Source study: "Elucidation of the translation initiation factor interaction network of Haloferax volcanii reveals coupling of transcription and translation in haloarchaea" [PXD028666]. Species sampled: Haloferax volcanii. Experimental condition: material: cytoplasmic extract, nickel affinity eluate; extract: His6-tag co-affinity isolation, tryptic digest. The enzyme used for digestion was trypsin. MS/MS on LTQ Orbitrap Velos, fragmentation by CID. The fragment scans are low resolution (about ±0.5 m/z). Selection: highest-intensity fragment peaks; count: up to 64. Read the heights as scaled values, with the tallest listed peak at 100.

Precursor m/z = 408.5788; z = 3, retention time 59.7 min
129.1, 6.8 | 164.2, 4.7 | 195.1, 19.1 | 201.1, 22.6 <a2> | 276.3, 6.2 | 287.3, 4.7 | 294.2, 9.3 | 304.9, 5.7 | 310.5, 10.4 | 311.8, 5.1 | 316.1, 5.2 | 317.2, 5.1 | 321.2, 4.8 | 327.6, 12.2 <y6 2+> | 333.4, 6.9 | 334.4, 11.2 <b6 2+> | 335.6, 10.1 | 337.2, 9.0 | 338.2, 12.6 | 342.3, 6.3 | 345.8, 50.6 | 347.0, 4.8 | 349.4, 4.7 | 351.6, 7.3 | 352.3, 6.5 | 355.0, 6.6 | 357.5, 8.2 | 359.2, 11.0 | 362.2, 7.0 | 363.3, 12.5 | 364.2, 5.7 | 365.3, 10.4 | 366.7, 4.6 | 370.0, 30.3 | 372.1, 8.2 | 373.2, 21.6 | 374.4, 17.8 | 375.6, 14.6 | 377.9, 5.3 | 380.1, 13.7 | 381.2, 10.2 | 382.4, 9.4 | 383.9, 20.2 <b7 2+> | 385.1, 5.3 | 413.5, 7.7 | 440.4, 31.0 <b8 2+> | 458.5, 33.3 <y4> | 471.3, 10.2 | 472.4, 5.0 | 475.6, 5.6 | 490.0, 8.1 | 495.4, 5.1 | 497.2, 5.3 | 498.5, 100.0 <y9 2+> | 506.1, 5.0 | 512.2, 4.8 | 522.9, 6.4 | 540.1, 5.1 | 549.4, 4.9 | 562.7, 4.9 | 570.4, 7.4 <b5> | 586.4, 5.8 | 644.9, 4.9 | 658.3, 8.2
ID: DIGRQPVLLGR
Confidence: probable, 95%
Alternatives: none in contention
Calculated monoisotopic mass: 1222.7146 Da
Explained intensity: 32%
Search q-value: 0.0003
Organism: Haloferax volcanii